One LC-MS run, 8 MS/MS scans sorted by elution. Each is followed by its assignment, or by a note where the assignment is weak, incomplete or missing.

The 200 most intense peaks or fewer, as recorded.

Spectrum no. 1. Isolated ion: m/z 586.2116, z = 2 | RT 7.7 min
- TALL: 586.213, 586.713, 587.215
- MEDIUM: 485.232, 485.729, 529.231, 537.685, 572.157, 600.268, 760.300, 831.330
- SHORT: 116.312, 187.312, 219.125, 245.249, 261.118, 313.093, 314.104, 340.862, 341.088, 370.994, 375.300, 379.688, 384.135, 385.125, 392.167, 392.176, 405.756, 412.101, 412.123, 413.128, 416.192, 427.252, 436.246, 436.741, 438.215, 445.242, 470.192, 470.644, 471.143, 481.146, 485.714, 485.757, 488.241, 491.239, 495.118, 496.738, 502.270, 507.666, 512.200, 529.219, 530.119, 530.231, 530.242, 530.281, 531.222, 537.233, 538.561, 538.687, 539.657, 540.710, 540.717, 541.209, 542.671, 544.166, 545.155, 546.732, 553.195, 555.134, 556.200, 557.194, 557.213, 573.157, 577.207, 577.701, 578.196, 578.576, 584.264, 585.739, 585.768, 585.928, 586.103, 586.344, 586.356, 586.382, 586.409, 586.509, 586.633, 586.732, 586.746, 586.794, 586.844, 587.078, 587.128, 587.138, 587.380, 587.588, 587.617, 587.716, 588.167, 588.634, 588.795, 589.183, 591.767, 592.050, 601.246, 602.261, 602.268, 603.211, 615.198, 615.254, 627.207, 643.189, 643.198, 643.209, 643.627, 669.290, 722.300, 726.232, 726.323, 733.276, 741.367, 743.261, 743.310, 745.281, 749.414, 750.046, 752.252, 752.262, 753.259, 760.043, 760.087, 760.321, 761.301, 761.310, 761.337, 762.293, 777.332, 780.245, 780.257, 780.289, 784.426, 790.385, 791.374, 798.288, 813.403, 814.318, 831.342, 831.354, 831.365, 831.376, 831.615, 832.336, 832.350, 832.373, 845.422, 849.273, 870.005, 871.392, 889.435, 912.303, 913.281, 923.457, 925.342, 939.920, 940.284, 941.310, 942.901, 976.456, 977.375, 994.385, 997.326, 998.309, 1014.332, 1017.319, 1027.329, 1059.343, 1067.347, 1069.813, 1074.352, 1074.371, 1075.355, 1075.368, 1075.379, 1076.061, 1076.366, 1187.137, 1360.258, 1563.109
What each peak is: 392.167 y_3 +C(cam)GR, 529.231 y_4 +H, 600.268 y_5 +A, 760.300 y_6 +C(cam), 831.330 y_7 +A, 1074.371 y_8 +Y(ph), 537.685 y_8(2+), 341.088 b_2 +PY(ph), 412.123 b_3 +A, 572.157 b_4 +C(cam), 643.198 b_5 +A, 780.257 b_6 +H, 940.284 b_7 +C(cam), 470.644 b_7(2+), 512.200 y_4-NH3, 743.261 y_6-NH3, 814.318 y_7-NH3, 313.093 a_2, 384.135 a_3, 544.166 a_4, 615.198 a_5, 752.262 a_6, 537.233 precursor-H3PO4(2+), 577.207 precursor-H2O(2+), 577.701 precursor-NH3(2+), 586.213 precursor(2+), 471.143 b_7(2+) 13C, 530.231 y_4 13C, 573.157 b_4 13C, 753.259 a_6 13C, 761.301 y_6 13C, 761.310 y_6 13C, 1075.368 y_8 13C, 1075.379 y_8 13C
Leading candidate: PY(ph)AC(cam)AHC(cam)GR, probability 99%
Mods: phosphorylation on Y2, carbamidomethylation on C4 and carbamidomethylation on C7 | Bond coverage: 7 of 8

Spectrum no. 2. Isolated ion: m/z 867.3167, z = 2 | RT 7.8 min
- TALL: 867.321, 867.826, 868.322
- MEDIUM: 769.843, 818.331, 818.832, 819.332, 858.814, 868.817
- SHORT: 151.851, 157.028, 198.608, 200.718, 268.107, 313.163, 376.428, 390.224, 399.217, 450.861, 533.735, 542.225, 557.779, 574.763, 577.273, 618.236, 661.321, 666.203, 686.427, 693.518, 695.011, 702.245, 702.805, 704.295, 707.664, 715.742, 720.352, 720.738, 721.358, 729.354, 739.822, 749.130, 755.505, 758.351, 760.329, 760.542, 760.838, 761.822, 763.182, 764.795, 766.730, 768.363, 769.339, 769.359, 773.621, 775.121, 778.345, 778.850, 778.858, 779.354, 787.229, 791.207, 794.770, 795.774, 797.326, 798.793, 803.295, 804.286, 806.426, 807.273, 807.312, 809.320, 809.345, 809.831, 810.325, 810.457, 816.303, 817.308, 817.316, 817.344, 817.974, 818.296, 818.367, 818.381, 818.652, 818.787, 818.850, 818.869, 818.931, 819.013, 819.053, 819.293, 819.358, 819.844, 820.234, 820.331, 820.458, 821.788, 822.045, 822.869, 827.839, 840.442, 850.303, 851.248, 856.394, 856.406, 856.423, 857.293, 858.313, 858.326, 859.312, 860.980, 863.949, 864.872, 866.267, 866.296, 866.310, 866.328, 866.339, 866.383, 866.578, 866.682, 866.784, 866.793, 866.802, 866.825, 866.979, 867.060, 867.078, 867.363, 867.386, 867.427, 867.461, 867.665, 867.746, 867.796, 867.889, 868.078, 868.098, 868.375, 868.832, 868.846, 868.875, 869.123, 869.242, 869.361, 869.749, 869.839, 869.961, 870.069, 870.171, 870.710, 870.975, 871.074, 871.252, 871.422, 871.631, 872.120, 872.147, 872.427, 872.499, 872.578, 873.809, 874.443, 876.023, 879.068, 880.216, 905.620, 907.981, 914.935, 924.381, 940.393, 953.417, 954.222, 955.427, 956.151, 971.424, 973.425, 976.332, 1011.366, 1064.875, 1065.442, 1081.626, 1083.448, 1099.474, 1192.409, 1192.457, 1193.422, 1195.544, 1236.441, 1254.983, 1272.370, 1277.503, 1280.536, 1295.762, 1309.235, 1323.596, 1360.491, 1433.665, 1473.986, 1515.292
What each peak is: 542.225 y_4, 971.424 y_8, 1099.474 y_9 +Q, 820.234 b_7, 976.332 b_8 +R, 1192.409 b_10 +TD, 953.417 y_8-H2O, 313.163 b_3-H3PO4, 1360.491 b_12-H3PO4, 720.738 b_12-H2O(2+), 818.331 precursor-H3PO4(2+), 858.313 precursor-H2O(2+), 858.814 precursor-NH3(2+), 859.312 precursor-NH3(2+) 13C, 1193.422 b_10 13C
Leading candidate: S(ph)RSGS(ph)QGRTDS(ph)VEK, probability 15%; alternatively S(ph)RS(ph)GSQGRTDS(ph)VEK, probability 15%; alternatively SRS(ph)GS(ph)QGRTDS(ph)VEK, probability 10%; alternatively something unlisted, probability 60%

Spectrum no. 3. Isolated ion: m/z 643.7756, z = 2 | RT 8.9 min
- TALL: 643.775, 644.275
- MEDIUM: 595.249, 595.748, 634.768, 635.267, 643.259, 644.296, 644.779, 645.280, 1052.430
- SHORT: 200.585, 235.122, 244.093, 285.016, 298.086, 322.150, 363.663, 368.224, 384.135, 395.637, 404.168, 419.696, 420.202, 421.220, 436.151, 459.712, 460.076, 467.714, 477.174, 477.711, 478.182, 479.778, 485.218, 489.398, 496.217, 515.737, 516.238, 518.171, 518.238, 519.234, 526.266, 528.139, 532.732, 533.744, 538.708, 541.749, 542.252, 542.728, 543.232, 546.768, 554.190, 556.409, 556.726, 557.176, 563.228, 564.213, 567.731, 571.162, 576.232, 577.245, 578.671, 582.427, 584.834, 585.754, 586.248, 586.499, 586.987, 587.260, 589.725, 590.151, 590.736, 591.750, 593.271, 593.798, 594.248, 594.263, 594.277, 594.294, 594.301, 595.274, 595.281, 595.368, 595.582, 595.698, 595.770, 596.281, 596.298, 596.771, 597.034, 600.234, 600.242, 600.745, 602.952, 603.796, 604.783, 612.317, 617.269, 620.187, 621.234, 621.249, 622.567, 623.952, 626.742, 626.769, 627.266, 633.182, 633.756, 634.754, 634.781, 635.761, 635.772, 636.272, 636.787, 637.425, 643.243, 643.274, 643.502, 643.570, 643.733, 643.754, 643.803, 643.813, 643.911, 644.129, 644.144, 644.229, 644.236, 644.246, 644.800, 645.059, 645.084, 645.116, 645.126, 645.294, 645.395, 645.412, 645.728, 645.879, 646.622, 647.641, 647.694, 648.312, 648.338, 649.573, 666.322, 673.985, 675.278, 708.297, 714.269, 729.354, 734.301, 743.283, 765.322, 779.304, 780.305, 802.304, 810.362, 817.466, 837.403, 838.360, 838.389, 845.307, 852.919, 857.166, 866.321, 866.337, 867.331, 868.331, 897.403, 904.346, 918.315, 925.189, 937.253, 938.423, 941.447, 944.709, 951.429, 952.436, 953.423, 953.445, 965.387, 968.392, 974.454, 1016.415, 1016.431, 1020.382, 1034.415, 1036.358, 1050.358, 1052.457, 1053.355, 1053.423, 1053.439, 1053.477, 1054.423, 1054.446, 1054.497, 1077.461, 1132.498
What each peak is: 477.174 y_3 +SY(ph)K, 564.213 y_4 +S, 621.234 y_5 +G, 779.304 y_7 +SA, 866.337 y_8 +S, 965.387 y_9 +V, 1052.430 y_10 +S, 595.249 y_11(2+) +H, 235.122 b_2 +PH, 322.150 b_3 +S, 421.220 b_4 +V, 595.281 b_6 +SS, 666.322 b_7 +A, 810.362 b_9 +GS, 897.403 b_10 +S, 1034.415 y_10-H2O, 586.248 y_11-H2O(2+), 648.312 b_7-H2O, 634.768 precursor-H2O(2+), 643.775 precursor(2+), 635.267 precursor-H2O(2+) 13C, 635.772 precursor-H2O(2+) 13C2, 636.272 precursor-H2O(2+) 13C3, 780.305 y_7 13C
Leading candidate: PHSVSSAGSSY(ph)K, probability 99%
Mods: phosphorylation on Y11 | Bond coverage: 10 of 11

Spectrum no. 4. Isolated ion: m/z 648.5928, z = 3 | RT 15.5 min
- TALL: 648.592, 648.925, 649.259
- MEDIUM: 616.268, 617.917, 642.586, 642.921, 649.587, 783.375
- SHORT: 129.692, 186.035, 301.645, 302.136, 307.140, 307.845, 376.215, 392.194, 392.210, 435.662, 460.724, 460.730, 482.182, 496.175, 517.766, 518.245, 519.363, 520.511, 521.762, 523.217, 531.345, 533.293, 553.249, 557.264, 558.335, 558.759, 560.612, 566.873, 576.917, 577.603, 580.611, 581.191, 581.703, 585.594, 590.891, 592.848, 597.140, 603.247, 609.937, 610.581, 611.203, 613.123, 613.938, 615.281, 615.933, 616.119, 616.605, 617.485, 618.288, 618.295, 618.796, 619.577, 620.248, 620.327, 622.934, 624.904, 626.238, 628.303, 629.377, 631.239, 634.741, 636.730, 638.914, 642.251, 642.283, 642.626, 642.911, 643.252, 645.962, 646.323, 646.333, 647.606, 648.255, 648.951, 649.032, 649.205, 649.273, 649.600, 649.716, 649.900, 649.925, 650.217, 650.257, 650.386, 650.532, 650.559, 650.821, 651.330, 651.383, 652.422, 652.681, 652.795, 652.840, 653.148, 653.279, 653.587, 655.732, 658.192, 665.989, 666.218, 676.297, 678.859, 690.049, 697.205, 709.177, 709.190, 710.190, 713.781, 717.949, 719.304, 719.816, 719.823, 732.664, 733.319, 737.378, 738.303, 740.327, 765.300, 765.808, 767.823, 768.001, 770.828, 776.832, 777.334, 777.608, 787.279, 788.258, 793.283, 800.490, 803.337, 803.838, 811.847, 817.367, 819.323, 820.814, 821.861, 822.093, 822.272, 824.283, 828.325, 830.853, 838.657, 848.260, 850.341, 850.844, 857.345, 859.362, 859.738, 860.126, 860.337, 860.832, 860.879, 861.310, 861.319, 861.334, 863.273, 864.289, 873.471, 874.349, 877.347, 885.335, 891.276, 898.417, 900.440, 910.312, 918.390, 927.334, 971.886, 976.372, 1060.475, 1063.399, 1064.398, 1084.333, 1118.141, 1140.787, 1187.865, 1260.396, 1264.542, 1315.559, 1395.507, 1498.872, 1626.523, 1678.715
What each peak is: 307.140 y_2 +C(cam)K, 646.323 y_5 +EPI, 783.375 y_6 +H, 392.194 y_6(2+), 460.724 y_7(2+) +H, 518.245 y_8(2+) +D, 618.295 y_10(2+) +LS, 776.832 y_13(2+) +DSD, 709.177 b_6, 822.272 b_7 +L, 581.191 b_10(2+) +SDH, 819.323 b_14(2+), 628.303 y_5-H2O, 553.249 y_9-NH3(2+), 767.823 y_13-H2O(2+), 811.847 y_14-NH3(2+), 496.175 b_5-H3PO4, 611.203 b_6-H3PO4, 891.276 b_8-H2O, 1063.399 b_10-H3PO4, 713.781 b_13-H3PO4(2+), 850.341 b_15-H3PO4(2+), 615.933 precursor-H3PO4(3+), 642.586 precursor-H2O(3+), 642.911 precursor-NH3(3+), 648.592 precursor(3+), 642.921 precursor-H2O(3+) 13C, 643.252 precursor-H2O(3+) 13C2, 648.925 precursor(3+) 13C, 850.844 b_15-H3PO4(2+) 13C, 1064.398 b_10-H3PO4 13C
Leading candidate: S(ph)HSDSDLSDHHEPIC(cam)K, probability 60%; alternatively SHS(ph)DSDLSDHHEPIC(cam)K, probability 30%; alternatively SHSDS(ph)DLSDHHEPIC(cam)K, probability 5%

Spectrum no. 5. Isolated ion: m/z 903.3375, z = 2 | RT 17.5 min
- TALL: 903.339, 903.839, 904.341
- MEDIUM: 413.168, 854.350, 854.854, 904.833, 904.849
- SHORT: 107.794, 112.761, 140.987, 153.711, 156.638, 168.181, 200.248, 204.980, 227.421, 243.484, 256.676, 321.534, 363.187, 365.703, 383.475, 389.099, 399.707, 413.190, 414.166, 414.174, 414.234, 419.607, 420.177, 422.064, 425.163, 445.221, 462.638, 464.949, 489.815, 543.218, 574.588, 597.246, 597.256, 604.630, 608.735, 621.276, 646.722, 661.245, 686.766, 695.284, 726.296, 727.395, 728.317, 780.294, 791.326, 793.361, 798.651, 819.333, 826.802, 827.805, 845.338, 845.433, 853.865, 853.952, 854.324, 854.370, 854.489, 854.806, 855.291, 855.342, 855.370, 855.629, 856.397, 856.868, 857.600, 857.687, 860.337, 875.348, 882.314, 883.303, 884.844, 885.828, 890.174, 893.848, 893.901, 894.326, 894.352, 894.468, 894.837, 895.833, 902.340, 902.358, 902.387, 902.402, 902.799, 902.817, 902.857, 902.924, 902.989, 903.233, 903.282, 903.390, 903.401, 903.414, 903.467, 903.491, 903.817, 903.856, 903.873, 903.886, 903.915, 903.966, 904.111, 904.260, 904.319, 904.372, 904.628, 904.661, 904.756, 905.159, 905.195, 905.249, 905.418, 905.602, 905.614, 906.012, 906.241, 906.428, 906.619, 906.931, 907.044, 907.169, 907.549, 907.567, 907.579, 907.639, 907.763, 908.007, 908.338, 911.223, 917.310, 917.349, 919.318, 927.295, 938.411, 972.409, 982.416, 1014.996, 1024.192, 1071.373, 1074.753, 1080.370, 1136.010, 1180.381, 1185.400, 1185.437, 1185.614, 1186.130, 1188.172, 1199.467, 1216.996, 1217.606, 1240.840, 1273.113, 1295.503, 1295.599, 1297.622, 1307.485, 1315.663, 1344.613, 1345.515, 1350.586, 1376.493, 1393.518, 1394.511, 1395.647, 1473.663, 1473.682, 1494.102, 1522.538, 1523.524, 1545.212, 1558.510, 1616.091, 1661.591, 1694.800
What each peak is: 363.187 y_3 +DTK, 621.276 y_5 +EE, 917.310 y_7 +T(ph)D, 1080.370 y_8 +Y, 1393.518 y_11 +PSE, 1522.538 y_12 +E, 854.806 y_14(2+) +GE, 413.168 b_4, 597.256 b_6 +PS, 726.296 b_7 +E, 1185.400 b_10 +YT(ph)D, 1558.510 b_13 +EED, 819.333 y_7-H3PO4, 982.416 y_8-H3PO4, 1295.503 y_11-H3PO4, 1376.493 y_11-NH3, 972.409 b_9-H3PO4, 1345.515 b_12-H3PO4, 854.350 precursor-H3PO4(2+), 894.326 precursor-H2O(2+), 903.339 precursor(2+), 414.174 b_4 13C, 1394.511 y_11 13C
Leading candidate: PGEEPSEYT(ph)DEEDTK, probability 60%; alternatively PGEEPSEY(ph)TDEEDTK, probability 40%

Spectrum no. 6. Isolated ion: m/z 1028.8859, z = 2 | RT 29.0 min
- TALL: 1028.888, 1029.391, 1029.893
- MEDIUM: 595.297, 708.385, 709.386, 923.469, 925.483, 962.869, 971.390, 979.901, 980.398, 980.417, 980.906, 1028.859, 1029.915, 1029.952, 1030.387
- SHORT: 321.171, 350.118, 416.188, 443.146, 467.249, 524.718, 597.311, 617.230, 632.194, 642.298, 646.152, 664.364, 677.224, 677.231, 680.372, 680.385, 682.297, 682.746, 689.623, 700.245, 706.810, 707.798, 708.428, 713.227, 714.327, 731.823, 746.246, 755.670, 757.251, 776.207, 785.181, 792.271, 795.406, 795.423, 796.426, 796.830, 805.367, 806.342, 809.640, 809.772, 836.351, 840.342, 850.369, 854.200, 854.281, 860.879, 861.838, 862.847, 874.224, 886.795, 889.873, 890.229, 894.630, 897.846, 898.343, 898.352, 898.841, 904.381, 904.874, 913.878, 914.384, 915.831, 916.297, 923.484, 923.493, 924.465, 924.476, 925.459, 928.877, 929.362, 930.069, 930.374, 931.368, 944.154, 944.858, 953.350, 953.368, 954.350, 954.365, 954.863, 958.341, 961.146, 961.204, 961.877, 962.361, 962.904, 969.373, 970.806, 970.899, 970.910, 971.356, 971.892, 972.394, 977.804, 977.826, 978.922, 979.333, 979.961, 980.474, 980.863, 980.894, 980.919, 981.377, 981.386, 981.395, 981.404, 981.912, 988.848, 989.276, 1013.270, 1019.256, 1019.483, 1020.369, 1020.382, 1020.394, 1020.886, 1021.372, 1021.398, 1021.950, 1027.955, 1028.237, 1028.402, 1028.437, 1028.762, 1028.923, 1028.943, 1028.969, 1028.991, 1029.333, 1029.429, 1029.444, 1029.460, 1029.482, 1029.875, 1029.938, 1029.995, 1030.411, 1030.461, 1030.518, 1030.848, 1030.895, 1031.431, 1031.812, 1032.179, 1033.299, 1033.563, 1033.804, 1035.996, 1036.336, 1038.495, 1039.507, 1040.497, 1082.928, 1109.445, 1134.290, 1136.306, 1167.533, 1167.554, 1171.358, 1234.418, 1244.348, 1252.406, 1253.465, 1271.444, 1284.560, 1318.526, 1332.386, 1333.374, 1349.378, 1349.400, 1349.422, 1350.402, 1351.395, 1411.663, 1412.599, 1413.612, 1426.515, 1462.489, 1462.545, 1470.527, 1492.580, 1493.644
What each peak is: 350.118 y_3 +SED, 646.152 y_5 +S(ph)E, 890.229 y_7 +DE, 1019.256 y_8 +E, 1134.290 y_9 +D, 1349.400 y_11 +SQ, 1462.489 y_12 +I, 467.249 b_3 +RYF, 595.297 b_4 +Q, 708.385 b_5 +I, 795.406 b_6 +S, 923.469 b_7 +Q, 1038.495 b_8 +D, 1167.554 b_9 +E, 897.846 b_14(2+), 962.361 b_15(2+) +E, 677.224 y_6-H3PO4, 1036.336 y_9-H3PO4, 1244.348 y_10-H2O, 1332.386 y_11-NH3, 1492.580 y_13-H3PO4, 953.368 b_15-H2O(2+), 680.385 a_5, 979.901 precursor-H3PO4(2+), 1020.369 precursor-NH3(2+), 1028.888 precursor(2+), 709.386 b_5 13C, 898.343 b_14(2+) 13C, 898.352 b_14(2+) 13C, 898.841 b_14(2+) 13C2, 924.465 b_7 13C, 962.869 b_15(2+) 13C, 980.398 precursor-H3PO4(2+) 13C, 1039.507 b_8 13C, 1350.402 y_11 13C, 1351.395 y_11 13C2
Leading candidate: RYFQISQDEDES(ph)ESED, probability 80%; alternatively RYFQISQDEDESES(ph)ED, probability 15%

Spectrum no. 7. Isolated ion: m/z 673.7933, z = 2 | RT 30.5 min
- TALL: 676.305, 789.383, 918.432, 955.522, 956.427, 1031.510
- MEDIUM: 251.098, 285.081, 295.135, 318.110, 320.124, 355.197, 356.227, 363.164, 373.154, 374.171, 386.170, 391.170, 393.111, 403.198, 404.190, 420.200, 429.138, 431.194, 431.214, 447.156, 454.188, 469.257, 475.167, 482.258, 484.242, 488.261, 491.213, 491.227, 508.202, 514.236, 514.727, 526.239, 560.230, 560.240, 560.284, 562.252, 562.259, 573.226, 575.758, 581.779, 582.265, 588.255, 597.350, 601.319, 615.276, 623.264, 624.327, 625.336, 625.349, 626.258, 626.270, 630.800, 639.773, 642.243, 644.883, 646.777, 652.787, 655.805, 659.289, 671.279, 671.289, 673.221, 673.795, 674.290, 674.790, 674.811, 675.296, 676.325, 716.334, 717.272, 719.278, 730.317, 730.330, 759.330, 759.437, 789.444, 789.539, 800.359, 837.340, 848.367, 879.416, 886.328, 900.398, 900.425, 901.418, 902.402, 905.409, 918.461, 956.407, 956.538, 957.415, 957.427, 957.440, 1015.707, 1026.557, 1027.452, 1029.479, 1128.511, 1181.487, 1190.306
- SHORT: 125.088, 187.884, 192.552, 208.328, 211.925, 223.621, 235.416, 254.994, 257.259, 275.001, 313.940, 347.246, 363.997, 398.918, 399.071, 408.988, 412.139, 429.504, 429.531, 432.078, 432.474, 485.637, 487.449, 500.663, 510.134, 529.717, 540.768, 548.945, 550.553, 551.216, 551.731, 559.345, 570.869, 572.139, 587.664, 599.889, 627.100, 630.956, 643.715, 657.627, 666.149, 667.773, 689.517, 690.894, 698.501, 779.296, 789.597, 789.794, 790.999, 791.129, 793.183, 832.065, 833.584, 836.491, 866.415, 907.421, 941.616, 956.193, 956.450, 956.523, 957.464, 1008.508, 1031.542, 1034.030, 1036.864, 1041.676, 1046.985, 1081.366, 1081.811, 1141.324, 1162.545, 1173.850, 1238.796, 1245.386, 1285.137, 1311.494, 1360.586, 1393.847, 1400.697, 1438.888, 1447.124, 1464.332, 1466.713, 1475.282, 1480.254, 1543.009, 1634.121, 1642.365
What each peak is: 671.279 y_5, 956.427 y_7 +RE, 1027.452 y_8 +A, 514.236 y_8(2+), 1128.511 y_9 +T, 320.124 b_3 +MST, 391.170 b_4 +A, 676.305 b_6 +RE, 901.418 b_8 +QP, 373.154 b_4-H2O, 659.289 b_6-NH3, 673.795 precursor(2+)
Leading candidate: MSTAREQPIFS(ph), probability 90%
Mods: phosphorylation on S11 | Bond coverage: 5 of 10 | Peptide ends: one end was not made by the enzyme

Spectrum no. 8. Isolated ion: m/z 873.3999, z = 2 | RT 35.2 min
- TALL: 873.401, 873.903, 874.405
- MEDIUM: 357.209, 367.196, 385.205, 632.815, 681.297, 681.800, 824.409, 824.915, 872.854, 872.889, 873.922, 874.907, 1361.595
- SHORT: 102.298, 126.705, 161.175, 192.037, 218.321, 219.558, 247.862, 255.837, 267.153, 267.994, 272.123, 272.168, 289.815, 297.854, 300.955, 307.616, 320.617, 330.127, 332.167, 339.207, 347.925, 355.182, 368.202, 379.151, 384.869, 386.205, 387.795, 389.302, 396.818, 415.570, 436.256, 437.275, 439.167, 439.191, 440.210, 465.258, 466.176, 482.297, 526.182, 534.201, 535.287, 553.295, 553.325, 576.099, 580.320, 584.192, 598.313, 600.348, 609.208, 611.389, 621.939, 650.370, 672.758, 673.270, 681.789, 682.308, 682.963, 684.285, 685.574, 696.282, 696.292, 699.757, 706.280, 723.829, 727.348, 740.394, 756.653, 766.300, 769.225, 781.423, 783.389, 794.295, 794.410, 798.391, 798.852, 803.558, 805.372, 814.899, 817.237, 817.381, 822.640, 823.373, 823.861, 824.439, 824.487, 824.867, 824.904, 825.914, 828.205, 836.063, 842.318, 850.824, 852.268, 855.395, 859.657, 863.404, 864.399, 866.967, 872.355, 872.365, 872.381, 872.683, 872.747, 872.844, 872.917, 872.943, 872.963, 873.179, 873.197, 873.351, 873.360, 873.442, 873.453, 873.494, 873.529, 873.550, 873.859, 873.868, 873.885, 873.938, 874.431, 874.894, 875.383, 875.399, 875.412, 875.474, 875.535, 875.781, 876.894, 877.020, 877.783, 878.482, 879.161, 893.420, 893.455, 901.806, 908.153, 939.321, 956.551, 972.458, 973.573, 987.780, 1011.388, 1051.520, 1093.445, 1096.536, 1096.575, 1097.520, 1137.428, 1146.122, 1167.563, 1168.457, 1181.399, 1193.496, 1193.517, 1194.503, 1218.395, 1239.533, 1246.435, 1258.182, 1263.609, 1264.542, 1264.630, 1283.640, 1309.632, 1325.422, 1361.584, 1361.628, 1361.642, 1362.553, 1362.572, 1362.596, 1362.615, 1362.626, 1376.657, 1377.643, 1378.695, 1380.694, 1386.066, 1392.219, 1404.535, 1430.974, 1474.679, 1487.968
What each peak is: 272.168 y_2 +PR, 439.167 y_3 +S(ph), 696.282 y_5 +AW, 1193.496 y_10, 1264.542 y_11 +A, 1361.584 y_12 +P, 681.297 y_12(2+), 1474.679 y_13 +I, 824.867 y_15(2+) +SS, 272.123 b_3 +PSS, 385.205 b_4 +I, 553.295 b_6 +PA, 598.313 y_5-H3PO4, 727.348 y_6-H3PO4, 798.391 y_7-H3PO4, 1263.609 y_12-H3PO4, 367.196 b_4-H2O, 535.287 b_6-H2O, 1376.657 b_14-H3PO4, 357.209 a_4, 824.409 precursor-H3PO4(2+), 864.399 precursor-H2O(2+), 330.127 internal EAE, 368.202 b_4-H2O 13C, 386.205 b_4 13C, 681.800 y_12(2+) 13C, 682.308 y_12(2+) 13C2, 1194.503 y_10 13C
Leading candidate: PSSIPAPAEAEAWS(ph)PR, probability 99%
Mods: phosphorylation on S14 | Bond coverage: 8 of 15

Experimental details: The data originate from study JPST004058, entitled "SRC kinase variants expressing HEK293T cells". Organism(s): Homo sapiens. Recorded for this sample: strain: HEK293T; material: cell lysate; extract: TiO2 phosphopeptide enrichment. Protein cleavage by trypsin.